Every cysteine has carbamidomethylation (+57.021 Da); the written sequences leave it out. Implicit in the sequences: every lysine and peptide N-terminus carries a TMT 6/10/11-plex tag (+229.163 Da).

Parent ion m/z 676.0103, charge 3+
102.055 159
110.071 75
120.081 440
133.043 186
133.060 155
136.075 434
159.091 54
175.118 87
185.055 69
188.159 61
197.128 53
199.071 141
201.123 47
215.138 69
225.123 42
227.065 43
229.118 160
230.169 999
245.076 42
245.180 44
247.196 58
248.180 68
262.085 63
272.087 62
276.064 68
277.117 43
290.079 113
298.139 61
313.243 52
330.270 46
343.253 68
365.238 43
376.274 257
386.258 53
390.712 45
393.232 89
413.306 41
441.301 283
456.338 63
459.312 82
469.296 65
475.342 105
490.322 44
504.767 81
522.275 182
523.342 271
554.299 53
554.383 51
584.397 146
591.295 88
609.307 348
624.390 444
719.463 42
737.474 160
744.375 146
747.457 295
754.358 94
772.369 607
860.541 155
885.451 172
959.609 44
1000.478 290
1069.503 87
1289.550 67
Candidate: YESYLDCELTKF
Probability: 99%
Not ruled out: n/a
Modified residues: only the fixed ones
Calculated monoisotopic mass: 2025.0171 Da
Precursor mass error: -3.9 ppm
Neutral mass: 2025.009 Da
Specificity: one end was not made by the enzyme
Explained peaks: 523.342: y_2; 624.390: y_3; 737.474: y_4; 393.232: b_1; 522.275: b_2; 609.307: b_3; 772.369: b_4; 885.451: b_5; 1000.478: b_6; 1289.550: b_8; 719.463: y_4-H2O; 504.767: y_6-H2O++; 591.295: b_3-H2O; 754.358: b_4-H2O; 365.238: a_1; 744.375: a_4; 197.128: LT-H2O internal; 201.123: LD-CO internal; 215.138: LT internal; 229.118: LD internal; 262.085: CE-CO internal; 276.064: DC internal; 290.079: CE internal; 441.301: TK-H2O internal; 459.312: TK internal; 102.055: imm E; 120.081: imm F; 133.043: imm C(cam); 136.075: imm Y; 230.169: tag ion

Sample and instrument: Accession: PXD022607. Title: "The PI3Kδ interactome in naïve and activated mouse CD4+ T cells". This one is from Mus musculus. Sample conditions: material: CD4+ T cell blasts; extract: streptavidin affinity purification; mixed: p110δ-AviTag vs control pull-down, unstimulated vs TCR-stimulated. The proteins had been digested by trypsin. Mass spectrometer Q Exactive Plus, fragmentation HCD.